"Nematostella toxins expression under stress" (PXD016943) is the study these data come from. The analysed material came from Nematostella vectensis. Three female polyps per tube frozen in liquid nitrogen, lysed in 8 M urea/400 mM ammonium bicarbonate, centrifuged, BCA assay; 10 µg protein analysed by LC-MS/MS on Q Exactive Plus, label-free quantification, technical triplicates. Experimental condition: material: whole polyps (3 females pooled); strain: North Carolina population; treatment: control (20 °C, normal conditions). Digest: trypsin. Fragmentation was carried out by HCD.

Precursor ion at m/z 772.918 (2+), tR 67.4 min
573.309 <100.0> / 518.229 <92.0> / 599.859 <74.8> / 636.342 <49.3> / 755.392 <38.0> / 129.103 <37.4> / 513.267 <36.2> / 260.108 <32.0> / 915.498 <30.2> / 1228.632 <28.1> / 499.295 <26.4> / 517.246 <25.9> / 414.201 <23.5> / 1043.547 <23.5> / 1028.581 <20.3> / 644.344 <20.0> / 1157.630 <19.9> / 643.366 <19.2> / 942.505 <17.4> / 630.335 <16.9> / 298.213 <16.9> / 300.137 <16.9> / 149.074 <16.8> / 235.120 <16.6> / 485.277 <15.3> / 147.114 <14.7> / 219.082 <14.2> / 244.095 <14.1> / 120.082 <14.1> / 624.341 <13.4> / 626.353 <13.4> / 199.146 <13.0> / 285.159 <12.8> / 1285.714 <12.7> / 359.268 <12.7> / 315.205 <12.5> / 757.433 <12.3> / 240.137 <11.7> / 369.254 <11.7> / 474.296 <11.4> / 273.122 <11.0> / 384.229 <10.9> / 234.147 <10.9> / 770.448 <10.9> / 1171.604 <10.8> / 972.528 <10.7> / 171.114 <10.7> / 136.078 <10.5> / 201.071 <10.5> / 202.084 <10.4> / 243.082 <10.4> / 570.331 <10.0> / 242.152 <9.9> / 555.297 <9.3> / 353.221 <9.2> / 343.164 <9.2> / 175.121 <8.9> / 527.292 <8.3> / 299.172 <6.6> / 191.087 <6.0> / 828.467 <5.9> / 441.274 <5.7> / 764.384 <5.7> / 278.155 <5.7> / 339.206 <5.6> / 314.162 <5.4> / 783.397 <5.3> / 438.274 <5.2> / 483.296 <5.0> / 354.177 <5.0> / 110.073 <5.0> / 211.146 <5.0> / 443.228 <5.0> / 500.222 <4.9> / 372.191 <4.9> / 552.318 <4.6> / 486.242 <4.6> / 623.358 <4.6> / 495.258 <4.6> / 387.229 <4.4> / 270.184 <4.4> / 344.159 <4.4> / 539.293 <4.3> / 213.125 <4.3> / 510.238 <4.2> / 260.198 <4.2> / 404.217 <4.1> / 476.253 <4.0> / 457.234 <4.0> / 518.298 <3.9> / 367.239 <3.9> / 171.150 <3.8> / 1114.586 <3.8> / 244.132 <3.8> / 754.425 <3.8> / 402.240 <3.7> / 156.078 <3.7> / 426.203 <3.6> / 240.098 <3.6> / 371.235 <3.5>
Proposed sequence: MQKEISALAPPTMK
Match probability: 99%
Theoretical neutral mass: 1543.8102 Da
Bonds covered: 11 of 13
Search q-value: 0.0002
Neutral mass: 1543.821 Da
Peaks accounted for:
ion	m/z
y5+	573.309
y1-H2O+	129.103
b2+	260.108
y9+	915.498
b4+	517.246
y10+	1028.581
y6+	644.344
y11+	1157.630
y12++	643.366
b5+	630.335
y1+	147.114
y12+	1285.714
y7+	757.433
b9+	972.528
b2-NH3+	243.082
y5-H2O+	555.297
int. ALAP	353.221
y8+	828.467
y2+	278.155
b4-NH3+	500.222
y4+	476.253